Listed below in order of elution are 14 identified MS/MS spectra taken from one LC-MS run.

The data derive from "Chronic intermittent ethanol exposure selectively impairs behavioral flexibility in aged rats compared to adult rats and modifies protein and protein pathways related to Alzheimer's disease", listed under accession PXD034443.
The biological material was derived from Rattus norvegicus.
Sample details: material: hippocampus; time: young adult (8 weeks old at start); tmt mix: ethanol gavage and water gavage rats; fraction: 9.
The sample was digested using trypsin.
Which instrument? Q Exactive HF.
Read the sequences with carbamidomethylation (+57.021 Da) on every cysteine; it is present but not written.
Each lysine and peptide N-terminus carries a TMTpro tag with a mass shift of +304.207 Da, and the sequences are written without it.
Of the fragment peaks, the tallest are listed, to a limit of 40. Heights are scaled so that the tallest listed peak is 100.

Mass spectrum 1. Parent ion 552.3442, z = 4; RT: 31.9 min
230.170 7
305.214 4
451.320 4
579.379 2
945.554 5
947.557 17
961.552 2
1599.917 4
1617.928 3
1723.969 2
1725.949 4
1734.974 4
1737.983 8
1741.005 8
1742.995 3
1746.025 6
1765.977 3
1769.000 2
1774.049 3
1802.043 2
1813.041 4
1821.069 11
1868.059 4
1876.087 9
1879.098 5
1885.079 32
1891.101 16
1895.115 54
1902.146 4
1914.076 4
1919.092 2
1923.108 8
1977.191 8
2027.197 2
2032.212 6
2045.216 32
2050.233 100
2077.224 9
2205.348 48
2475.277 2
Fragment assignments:
mz,ion
451.320,y(1)
579.379,y(2)
305.214,whole tag
Top hit: AKKEEEQK
Probability: 90%

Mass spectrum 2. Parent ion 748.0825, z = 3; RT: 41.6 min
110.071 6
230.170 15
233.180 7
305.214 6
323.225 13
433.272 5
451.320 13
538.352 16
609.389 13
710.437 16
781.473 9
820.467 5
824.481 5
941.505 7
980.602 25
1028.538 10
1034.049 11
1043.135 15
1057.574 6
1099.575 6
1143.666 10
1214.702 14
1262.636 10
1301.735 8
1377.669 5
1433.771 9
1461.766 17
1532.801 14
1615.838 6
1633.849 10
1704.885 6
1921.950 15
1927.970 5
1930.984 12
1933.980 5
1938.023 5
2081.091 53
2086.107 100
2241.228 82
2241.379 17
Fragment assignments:
mz,ion
451.320,y(1)
538.352,y(2)
609.389,y(3)
710.437,y(4)
781.473,y(5)
941.505,y(6)
1028.538,y(7)
1099.575,y(8)
1262.636,y(9)
1377.669,y(10)
433.272,b(1)
980.602,b(3)
1143.666,b(4)
1214.702,b(5)
1301.735,b(6)
1461.766,b(7)
1532.801,b(8)
1633.849,b(9)
1704.885,b(10)
1615.838,b(9)-H2O
1433.771,a(7)
305.214,whole tag
Top hit: QKDYASCATASK
Probability: 99%

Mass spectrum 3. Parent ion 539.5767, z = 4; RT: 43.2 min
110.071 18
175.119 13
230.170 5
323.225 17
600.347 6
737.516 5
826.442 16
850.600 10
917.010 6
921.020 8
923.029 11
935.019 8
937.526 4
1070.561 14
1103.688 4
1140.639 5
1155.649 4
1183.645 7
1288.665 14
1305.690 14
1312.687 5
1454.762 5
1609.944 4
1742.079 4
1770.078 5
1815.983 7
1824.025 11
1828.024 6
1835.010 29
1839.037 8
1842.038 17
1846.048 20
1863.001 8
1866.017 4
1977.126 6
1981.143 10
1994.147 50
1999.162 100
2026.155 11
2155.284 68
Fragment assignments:
mz,ion
175.119,y(1)
600.347,y(5)
826.442,y(7)
1305.690,y(11)
737.516,b(1)
850.600,b(2)
1770.078,b(10)
1288.665,y(11)-NH3
1742.079,a(10)
2155.284,precursor
Top hit: KIPPERPETLPNR
Probability: 99%

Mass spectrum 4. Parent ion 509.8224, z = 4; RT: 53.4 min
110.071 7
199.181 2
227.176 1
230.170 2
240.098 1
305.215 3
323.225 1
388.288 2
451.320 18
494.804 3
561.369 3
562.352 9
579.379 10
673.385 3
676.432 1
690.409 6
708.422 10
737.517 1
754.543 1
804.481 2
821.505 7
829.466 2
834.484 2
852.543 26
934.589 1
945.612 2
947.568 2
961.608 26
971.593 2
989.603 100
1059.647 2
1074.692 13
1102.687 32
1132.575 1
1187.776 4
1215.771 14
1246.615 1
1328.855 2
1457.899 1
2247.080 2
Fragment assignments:
mz,ion
451.320,y(1)
579.379,y(2)
708.422,y(3)
821.505,y(4)
934.589,y(5)
737.517,b(1)
852.543,b(2)
989.603,b(3)
1102.687,b(4)
1215.771,b(5)
1328.855,b(6)
1457.899,b(7)
561.369,y(2)-H2O
562.352,y(2)-NH3
690.409,y(3)-H2O
804.481,y(4)-NH3
971.593,b(3)-H2O
961.608,a(3)
1074.692,a(4)
1187.776,a(5)
199.181,int(LL-CO)
227.176,int(LL)
110.071,immonium H
305.215,whole tag
Top hit: KDHLLLEQK
Probability: 99%

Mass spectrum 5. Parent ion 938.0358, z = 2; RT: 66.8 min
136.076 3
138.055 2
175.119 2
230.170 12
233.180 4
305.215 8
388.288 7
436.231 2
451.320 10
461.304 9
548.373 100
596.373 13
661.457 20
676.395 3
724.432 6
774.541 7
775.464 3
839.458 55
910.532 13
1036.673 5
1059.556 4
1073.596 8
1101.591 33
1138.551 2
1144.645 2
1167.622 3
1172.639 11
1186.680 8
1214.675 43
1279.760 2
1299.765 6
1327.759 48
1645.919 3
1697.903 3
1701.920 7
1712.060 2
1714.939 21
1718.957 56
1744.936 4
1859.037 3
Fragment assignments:
mz,ion
175.119,y(1)
436.231,y(3)
1138.551,y(9)
305.215,whole tag
Top hit: KTEVLMENFR
Probability: 90%

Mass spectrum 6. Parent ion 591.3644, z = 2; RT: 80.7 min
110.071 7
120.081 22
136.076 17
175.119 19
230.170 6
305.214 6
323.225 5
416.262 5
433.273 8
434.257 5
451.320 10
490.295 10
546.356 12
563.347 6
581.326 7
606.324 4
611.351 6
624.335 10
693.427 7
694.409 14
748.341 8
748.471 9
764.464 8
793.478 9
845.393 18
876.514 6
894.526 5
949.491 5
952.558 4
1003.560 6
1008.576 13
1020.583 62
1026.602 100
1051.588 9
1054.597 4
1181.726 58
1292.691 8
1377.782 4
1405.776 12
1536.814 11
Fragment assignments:
mz,ion
175.119,y(1)
748.471,y(6)
434.257,b(1)
581.326,b(2)
694.409,b(3)
793.478,b(4)
894.526,b(5)
876.514,b(5)-H2O
1181.726,precursor
120.081,immonium F
305.214,whole tag
Top hit: EFLVTIR
Probability: 98%

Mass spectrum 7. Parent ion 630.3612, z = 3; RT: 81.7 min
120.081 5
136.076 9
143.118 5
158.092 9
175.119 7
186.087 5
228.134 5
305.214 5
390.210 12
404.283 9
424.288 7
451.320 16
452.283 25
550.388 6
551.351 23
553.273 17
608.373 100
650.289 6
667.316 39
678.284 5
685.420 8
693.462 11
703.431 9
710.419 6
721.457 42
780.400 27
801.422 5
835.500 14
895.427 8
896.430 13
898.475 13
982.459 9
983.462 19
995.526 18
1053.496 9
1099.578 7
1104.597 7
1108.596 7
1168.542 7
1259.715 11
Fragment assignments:
mz,ion
451.320,y(1)
550.388,y(2)
710.419,y(3)
404.283,b(1)
703.431,b(4)
685.420,b(4)-H2O
136.076,immonium Y
305.214,whole tag
Top hit: VPTTLAEYCVK
Probability: 90%

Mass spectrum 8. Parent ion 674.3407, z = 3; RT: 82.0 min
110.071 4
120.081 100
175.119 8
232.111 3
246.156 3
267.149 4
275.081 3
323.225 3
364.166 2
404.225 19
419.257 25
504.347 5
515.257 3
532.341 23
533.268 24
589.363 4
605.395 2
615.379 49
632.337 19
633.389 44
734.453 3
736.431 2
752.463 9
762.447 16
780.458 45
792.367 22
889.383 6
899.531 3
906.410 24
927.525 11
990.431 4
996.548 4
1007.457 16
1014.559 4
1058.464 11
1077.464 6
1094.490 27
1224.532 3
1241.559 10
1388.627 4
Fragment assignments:
mz,ion
175.119,y(1)
246.156,y(2)
404.225,y(4)
533.268,y(5)
632.337,y(6)
792.367,y(7)
906.410,y(8)
1007.457,y(9)
1094.490,y(10)
1241.559,y(11)
1388.627,y(12)
419.257,b(1)
532.341,b(2)
633.389,b(3)
780.458,b(4)
927.525,b(5)
1014.559,b(6)
515.257,y(5)-H2O
889.383,y(8)-NH3
990.431,y(9)-NH3
1077.464,y(10)-NH3
1224.532,y(11)-NH3
615.379,b(3)-H2O
762.447,b(4)-H2O
996.548,b(6)-H2O
504.347,a(2)
605.395,a(3)
752.463,a(4)
899.531,a(5)
275.081,int(NC)
120.081,immonium F
Top hit: NITFFSTNCVEGTAR
Probability: 99%

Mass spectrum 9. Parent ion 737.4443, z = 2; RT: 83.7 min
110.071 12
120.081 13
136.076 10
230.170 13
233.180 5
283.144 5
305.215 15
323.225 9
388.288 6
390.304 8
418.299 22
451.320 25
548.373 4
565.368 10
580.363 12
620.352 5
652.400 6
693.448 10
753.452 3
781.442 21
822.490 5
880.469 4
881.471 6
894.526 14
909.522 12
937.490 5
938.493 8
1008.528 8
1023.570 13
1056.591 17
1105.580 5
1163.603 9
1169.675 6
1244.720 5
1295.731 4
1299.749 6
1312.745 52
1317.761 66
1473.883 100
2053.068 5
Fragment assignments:
mz,ion
451.320,y(1)
580.363,y(2)
693.448,y(3)
822.490,y(4)
909.522,y(5)
1056.591,y(6)
418.299,b(1)
565.368,b(2)
652.400,b(3)
781.442,b(4)
894.526,b(5)
1023.570,b(6)
390.304,a(1)
753.452,a(4)
1473.883,precursor
120.081,immonium F
305.215,whole tag
Top hit: LFSEIEK
Probability: 99%

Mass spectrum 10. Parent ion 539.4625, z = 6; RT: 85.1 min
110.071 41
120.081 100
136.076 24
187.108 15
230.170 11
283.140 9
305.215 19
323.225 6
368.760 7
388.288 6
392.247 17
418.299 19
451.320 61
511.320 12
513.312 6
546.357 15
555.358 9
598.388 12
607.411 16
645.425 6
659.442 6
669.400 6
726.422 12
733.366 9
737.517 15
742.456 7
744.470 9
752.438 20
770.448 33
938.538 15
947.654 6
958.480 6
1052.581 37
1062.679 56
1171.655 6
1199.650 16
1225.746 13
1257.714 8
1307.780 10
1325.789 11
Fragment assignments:
mz,ion
451.320,y(1)
598.388,y(2)
418.299,b(1)
555.358,b(2)
669.400,b(4)
770.448,b(5)
938.538,b(7)
1052.581,b(8)
1199.650,b(9)
752.438,b(5)-H2O
742.456,a(5)
1171.655,a(9)
283.140,int(PAN)
110.071,immonium H
120.081,immonium F
305.215,whole tag
Top hit: LHGGTPANFLDVGGGATVHQVTEAFK
Probability: 90%

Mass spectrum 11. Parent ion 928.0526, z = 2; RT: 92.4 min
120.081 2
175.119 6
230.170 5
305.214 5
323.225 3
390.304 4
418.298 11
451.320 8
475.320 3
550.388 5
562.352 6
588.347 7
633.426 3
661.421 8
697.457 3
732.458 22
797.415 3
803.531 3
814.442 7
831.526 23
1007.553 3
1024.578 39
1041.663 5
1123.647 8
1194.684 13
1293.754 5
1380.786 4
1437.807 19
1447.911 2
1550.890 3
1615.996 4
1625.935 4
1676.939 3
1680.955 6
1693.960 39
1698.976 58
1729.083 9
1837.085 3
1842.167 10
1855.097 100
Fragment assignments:
mz,ion
175.119,y(1)
588.347,y(5)
814.442,y(7)
1024.578,y(9)
1123.647,y(10)
1194.684,y(11)
1293.754,y(12)
1380.786,y(13)
1437.807,y(14)
418.298,b(1)
475.320,b(2)
562.352,b(3)
661.421,b(4)
732.458,b(5)
831.526,b(6)
1041.663,b(8)
797.415,y(7)-NH3
1007.553,y(9)-NH3
390.304,a(1)
633.426,a(4)
803.531,a(6)
1855.097,precursor
305.214,whole tag
Top hit: LGSVAVPLPESNIVR
Probability: 99%

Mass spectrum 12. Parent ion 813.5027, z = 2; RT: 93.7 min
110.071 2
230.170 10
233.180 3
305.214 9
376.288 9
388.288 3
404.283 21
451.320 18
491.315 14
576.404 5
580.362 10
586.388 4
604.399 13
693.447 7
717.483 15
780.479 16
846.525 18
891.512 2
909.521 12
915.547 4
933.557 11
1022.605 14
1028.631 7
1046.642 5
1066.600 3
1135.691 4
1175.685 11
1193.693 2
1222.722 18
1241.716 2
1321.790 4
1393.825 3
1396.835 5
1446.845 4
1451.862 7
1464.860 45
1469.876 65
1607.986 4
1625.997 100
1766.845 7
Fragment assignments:
mz,ion
451.320,y(1)
580.362,y(2)
693.447,y(3)
780.479,y(4)
909.521,y(5)
1022.605,y(6)
1135.691,y(7)
1222.722,y(8)
404.283,b(1)
491.315,b(2)
604.399,b(3)
717.483,b(4)
846.525,b(5)
933.557,b(6)
1046.642,b(7)
1175.685,b(8)
891.512,y(5)-H2O
586.388,b(3)-H2O
915.547,b(6)-H2O
1028.631,b(7)-H2O
376.288,a(1)
576.404,a(3)
1625.997,precursor
305.214,whole tag
Top hit: VSILESLEK
Probability: 99%

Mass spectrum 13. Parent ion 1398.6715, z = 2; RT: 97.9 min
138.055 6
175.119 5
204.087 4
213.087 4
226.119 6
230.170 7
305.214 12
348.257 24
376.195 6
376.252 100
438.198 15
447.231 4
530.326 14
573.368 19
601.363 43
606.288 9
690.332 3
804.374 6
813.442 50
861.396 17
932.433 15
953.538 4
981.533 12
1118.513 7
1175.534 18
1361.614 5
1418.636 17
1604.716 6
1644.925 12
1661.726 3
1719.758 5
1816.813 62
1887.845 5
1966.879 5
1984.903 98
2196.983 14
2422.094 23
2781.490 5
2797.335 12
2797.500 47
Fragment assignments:
mz,ion
175.119,y(1)
376.195,y(4)
447.231,y(5)
690.332,y(7)
804.374,y(9)
861.396,y(10)
932.433,y(11)
1118.513,y(12)
1175.534,y(13)
1361.614,y(14)
1418.636,y(15)
1604.716,y(16)
1661.726,y(17)
376.252,b(1)
530.326,b(3)
601.363,b(4)
813.442,b(6)
981.533,b(8)
1966.879,y(21)-NH3
348.257,a(1)
573.368,a(4)
953.538,a(8)
213.087,int(PD)
226.119,int(PGA)
438.198,int(PGAPD)
305.214,whole tag
Top hit: APGAPDPAPGGWGWGWAGGGGWAGGSR
Probability: 99%

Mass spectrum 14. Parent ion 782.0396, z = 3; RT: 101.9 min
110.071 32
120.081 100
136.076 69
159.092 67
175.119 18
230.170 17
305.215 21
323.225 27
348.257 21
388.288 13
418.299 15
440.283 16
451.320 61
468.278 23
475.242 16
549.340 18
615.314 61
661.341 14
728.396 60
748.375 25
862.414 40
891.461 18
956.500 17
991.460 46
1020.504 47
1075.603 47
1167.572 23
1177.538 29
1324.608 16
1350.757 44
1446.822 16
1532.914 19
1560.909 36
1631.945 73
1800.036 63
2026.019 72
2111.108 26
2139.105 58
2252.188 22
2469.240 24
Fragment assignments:
mz,ion
175.119,y(1)
475.242,y(3)
661.341,y(5)
748.375,y(6)
862.414,y(7)
991.460,y(8)
1177.538,y(9)
1324.608,y(10)
468.278,b(1)
615.314,b(2)
728.396,b(3)
891.461,b(4)
1020.504,b(5)
1167.572,b(6)
956.500,b(5)-CH4SO
440.283,a(1)
120.081,immonium F
136.076,immonium Y
159.092,immonium W
305.215,whole tag
Top hit: YM(ox)IYEFWENSSVWNR
Probability: 99%